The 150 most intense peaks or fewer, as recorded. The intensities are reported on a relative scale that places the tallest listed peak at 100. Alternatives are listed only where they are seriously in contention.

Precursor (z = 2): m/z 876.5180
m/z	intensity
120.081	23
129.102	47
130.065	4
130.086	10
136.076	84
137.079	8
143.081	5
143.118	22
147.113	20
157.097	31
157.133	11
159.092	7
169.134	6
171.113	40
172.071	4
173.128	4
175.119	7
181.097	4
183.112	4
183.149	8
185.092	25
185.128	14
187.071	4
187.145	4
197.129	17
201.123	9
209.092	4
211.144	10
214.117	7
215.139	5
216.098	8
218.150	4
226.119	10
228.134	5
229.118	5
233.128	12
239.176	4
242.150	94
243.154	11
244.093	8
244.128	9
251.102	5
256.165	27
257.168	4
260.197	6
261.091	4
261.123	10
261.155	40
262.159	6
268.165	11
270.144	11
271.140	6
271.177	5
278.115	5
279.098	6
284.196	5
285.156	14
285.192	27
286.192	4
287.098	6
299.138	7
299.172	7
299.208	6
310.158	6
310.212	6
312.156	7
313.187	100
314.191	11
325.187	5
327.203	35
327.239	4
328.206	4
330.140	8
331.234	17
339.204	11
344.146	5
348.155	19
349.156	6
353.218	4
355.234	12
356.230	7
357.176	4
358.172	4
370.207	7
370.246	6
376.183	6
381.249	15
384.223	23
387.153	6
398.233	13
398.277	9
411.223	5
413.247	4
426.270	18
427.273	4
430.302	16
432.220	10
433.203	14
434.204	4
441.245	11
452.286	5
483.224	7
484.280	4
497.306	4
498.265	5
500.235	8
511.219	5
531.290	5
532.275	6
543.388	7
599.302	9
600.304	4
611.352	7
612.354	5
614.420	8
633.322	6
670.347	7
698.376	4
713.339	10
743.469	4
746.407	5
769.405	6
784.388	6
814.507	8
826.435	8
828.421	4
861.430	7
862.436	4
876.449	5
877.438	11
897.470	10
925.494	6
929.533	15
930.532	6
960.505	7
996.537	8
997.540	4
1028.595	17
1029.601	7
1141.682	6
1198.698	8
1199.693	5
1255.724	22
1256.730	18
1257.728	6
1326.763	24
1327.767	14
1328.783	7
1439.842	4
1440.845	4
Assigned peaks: y1 at 147.113; y2 at 260.197; y3 at 331.234; y4 at 430.302; y5 at 543.388; y6 at 614.420; y7 at 743.469; y8 at 814.507; y9 at 929.533; y10 at 1028.595; y11 at 1141.682; y12 at 1198.698; y13 at 1255.724; y14 at 1326.763; y15 at 1439.842; b2 at 171.113; b3 at 242.150; b4 at 313.187; b5 at 426.270; b6 at 497.306; b8 at 611.352; y1-H2O at 129.102; y1-NH3 at 130.086; a2 at 143.118; a4 at 285.192; a5 at 398.277; internal-GGL at 228.134; internal-AAI at 256.165; internal-ALV at 284.196; internal-IAGG at 299.172; internal-AAIA at 327.203; internal-VAAI at 355.234; internal-DAEA at 387.153; b3 iso1 at 243.154; internal-AAI iso1 at 257.168; a4 iso1 at 286.192; b4 iso1 at 314.191; internal-AAIA iso1 at 328.206; b5 iso1 at 427.273; b8 iso1 at 612.354; y9 iso1 at 930.532; y10 iso1 at 1029.601; y12 iso1 at 1199.693; y13 iso1 at 1256.730; y13 iso2 at 1257.728; y14 iso1 at 1327.767; y15 iso1 at 1440.845
Likeliest peptide: AVAAIAGGLVDAEALVALK (prob. 99%)
Formula: C79H138N20O24; Monoisotopic mass: 1751.0193 Da; Precursor mass error: +1.2 ppm; Cleavages seen: 17 of 18; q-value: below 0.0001; Organism: Mus musculus; Peptide ends: one end was not made by the enzyme

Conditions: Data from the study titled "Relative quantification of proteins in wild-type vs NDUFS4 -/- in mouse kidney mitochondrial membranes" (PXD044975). The origin of the sample is Mus musculus. Sample conditions: material: kidney mitochondrial membranes; genotype: wild type; health: healthy; time: age 4-5 weeks. Enzymatic digestion was performed using trypsin. Measured on Q Exactive HF (HCD).